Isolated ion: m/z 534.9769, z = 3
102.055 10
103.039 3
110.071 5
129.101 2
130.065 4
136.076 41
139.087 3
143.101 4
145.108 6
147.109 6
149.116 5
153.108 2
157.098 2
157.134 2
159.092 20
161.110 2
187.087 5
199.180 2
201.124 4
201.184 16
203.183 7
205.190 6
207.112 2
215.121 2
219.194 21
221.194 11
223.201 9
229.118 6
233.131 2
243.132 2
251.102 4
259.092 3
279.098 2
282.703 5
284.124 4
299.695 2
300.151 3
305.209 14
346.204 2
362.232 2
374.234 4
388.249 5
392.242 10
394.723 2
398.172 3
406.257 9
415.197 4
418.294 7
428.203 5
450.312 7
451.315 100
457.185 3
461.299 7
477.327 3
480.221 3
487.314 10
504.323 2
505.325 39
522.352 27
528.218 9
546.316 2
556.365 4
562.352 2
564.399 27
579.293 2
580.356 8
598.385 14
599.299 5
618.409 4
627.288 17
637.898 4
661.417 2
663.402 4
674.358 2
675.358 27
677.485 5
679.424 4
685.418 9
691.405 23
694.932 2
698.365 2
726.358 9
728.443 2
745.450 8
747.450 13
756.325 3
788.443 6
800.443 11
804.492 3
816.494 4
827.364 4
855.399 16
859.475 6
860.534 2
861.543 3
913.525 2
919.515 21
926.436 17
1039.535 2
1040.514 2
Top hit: FGHDAVVEALLK[iTRAQ8plex] (prob. 0.99)
Calculated monoisotopic mass: 1601.9084 Da; Precursor error: +0.3 ppm; Source protein: Ankyrin (PHATRDRAFT_8058, B7G1K0); Protein positions: 51-62; Protein's organism: Phaeodactylum tricornutum; Neutral mass: 1601.909 Da
Identified fragments: 451.315 [y1 +K[iTRAQ8plex]]; 564.399 [y2 +L]; 282.703 [y2^2+]; 677.485 [y3 +L]; 457.185 [b4]; 528.218 [b5 +A]; 627.288 [b6 +V]; 726.358 [b7 +V]; 855.399 [b8 +E]; 428.203 [b8^2+]; 926.436 [b9 +A]; 1039.535 [b10 +L]; 860.534 [y5-NH3]; 691.405 [y10-NH3^2+]; 187.087 [b2-H2O]; 698.365 [a7]; 102.055 [E immonium]; 110.071 [H immonium]

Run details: Sample: Phaeodactylum tricornutum. Conditions of this sample: material: cells. The digesting enzyme was trypsin. The spectra were recorded on LTQ Orbitrap Velos.